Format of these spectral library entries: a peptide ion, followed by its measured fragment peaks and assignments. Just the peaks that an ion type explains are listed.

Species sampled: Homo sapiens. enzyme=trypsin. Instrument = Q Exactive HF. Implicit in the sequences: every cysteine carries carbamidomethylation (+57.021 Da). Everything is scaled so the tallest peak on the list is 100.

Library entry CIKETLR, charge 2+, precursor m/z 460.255
102.055: 10 <E immonium>
133.043: 15 <a1>
158.092: 4 <y1-NH3>
175.119: 43 <y1>
246.127: 100 <a2>
288.204: 3 <y2>
323.697: 4 <y5++>
389.251: 17 <y3>
451.253: 9 <p-H2O++>
451.743: 5 <p-NH3++>
500.280: 3 <y4-H2O>
518.294: 35 <y4>
629.356: 5 <y5-NH3>
646.388: 86 <y5>
759.468: 4 <y6>
Reliability: confident, 99%

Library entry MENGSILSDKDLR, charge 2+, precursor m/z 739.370
104.054: 19 <M immonium>
175.120: 13 <y1>
233.095: 18 <a2>
261.091: 17 <b2>
288.204: 100 <y2>
531.323: 13 <y4>
733.380: 42 <y6>
846.471: 49 <y7>
959.555: 13 <y8>
1217.656: 13 <y11>
Reliability: confident, 99%

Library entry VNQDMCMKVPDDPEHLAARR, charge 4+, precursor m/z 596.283
104.054: 2 <M immonium>
110.072: 6 <H immonium>
112.087: 1 <R-NH3 immonium>
133.043: 3 <C(cam) immonium>
175.119: 10 <y1>
185.093: 1 <PD-CO internal>
197.092: 6 <b2-NH3>
213.086: 1 <PD internal>
214.118: 6 <b2>
243.110: 2 <NQ internal>
244.093: 2 <QD internal>
260.143: 2 <MK internal>
292.080: 2 <MC internal>
328.113: 3 <PDD internal>
342.178: 2 <b3>
358.137: 2 <NQD internal>
362.223: 12 <y6++>
426.216: 2 <y11+++>
466.756: 3 <y8-NH3++>
475.270: 100 <y8++>
532.784: 10 <y9++>
598.959: 2 <y15+++>
630.308: 2 <y11-NH3++>
638.821: 31 <y11++>
688.355: 10 <y12++>
752.394: 5 <y13++>
761.695: 2 <y19+++>
817.919: 5 <y14++>
897.939: 2 <y15++>
898.442: 3 <y15++ iso1>
949.524: 6 <y8>
1007.410: 2 <b8>
Reliability: confident, 99%

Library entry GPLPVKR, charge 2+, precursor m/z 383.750
127.087: 50 <a2>
155.082: 71 <b2>
169.133: 3 <PV-CO internal>
175.119: 19 <y1>
183.150: 6 <PL-CO internal>
197.129: 1 <PV internal>
211.144: 2 <PL internal>
240.170: 5 <a3>
250.172: 13 <y4++>
268.164: 4 <b3>
286.187: 4 <y2-NH3>
303.214: 3 <y2>
402.285: 5 <y3>
482.309: 6 <y4-NH3>
499.335: 100 <y4>
612.419: 18 <y5>
Reliability: confident, 99%

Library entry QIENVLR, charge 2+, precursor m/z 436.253
101.072: 11 <a1>
102.056: 18 <E immonium>
158.093: 10 <y1-NH3>
175.119: 57 <y1>
214.156: 23 <a2>
224.138: 19 <b2-H2O>
225.124: 11 <b2-NH3>
242.150: 2 <b2>
271.177: 13 <y2-NH3>
288.203: 36 <y2>
325.152: 4 <ENV-H2O internal>
343.162: 3 <ENV internal>
354.169: 3 <b3-NH3>
357.175: 3 <IEN internal>
387.272: 18 <y3>
427.249: 84 <p-H2O++>
467.227: 3 <b4-H2O>
484.288: 10 <y4-NH3>
501.315: 46 <y4>
566.291: 5 <b5-H2O>
612.344: 21 <y5-H2O>
613.335: 14 <y5-NH3>
630.357: 100 <y5>
743.437: 12 <y6>
Reliability: confident, 99%